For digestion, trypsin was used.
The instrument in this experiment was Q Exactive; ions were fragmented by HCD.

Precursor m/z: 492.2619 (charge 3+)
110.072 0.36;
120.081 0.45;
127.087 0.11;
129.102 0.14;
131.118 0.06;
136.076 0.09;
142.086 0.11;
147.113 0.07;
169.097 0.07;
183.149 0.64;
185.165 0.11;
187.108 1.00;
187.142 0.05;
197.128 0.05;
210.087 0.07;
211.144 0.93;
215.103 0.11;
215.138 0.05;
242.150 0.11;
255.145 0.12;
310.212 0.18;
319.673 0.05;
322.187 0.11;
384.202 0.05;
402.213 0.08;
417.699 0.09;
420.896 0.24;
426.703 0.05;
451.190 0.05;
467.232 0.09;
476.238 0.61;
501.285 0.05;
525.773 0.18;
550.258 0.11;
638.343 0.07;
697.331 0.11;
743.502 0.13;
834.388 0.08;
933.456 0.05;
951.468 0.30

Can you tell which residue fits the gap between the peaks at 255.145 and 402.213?
Difference 147.068, in line with phenylalanine (F) (residue mass 147.068).

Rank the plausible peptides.
1. DVPLVPTDHVFHV 0.99

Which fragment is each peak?
255.145 -> y2 | 402.213 -> y3 | 501.285 -> y4 | 638.343 -> y5 | 319.673 -> y5 2+ | 951.468 -> y8 | 476.238 -> y8 2+ | 525.773 -> y9 2+ | 420.896 -> y11 3+ | 215.103 -> b2 | 384.202 -> y3-H2O | 933.456 -> y8-H2O | 467.232 -> y8-H2O 2+ | 187.108 -> a2 | 183.149 -> PL-CO internal | 197.128 -> VP internal | 211.144 -> PL internal | 310.212 -> VPL internal | 697.331 -> PTDHVF internal | 110.072 -> immonium H | 120.081 -> immonium F